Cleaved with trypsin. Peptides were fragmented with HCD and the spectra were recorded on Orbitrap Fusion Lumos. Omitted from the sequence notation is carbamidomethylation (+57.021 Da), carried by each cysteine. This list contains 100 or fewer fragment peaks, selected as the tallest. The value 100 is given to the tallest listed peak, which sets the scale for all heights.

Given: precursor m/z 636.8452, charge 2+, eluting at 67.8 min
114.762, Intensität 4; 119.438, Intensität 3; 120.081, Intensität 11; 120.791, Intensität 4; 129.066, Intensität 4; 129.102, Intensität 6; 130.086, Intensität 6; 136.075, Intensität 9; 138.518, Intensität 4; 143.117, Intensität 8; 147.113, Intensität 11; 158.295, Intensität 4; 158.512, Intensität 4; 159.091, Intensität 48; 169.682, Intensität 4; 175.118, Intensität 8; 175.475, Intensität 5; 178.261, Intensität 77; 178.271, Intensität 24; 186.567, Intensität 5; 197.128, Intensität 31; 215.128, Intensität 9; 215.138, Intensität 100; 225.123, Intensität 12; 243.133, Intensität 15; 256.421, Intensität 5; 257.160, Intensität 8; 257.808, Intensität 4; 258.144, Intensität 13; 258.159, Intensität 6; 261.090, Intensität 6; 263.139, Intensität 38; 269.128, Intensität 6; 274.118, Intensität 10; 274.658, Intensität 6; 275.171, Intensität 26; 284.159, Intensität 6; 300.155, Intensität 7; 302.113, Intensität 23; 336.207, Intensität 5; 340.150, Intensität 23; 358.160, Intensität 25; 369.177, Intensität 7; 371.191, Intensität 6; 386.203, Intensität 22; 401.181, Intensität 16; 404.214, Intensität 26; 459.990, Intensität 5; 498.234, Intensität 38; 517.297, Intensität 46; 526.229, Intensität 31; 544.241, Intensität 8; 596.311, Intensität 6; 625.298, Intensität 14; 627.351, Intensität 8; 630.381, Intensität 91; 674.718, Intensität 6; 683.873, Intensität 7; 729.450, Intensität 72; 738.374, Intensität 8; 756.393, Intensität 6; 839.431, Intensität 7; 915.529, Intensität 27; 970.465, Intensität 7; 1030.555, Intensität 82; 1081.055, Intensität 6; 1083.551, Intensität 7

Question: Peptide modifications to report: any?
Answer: No, none to report.

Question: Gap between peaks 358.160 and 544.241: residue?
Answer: The step is 186.081; tryptophan (W) has residue mass 186.079 and matches it.

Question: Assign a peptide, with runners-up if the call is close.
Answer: EIDWVLLEQK, 99%

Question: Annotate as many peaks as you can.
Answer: 147.11 [y1], 275.17 [y2], 404.21 [y3], 517.30 [y4], 630.38 [y5], 729.45 [y6], 915.53 [y7], 1030.56 [y8], 243.13 [b2], 358.16 [b3], 544.24 [b4], 756.39 [b6], 129.10 [y1-18], 130.09 [y1-17], 257.16 [y2-18], 258.14 [y2-17], 386.20 [y3-18], 225.12 [b2-18], 340.15 [b3-18], 526.23 [b4-18], 625.30 [b5-18], 738.37 [b6-18], 215.14 [a2], 274.12 [internal DW-28], 302.11 [internal DW], 371.19 [internal LEQ], 401.18 [internal DWV], 159.09 [imm. W]

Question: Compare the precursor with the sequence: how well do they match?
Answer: Theoretical m/z = 636.8454, thus error = -0.2 ppm.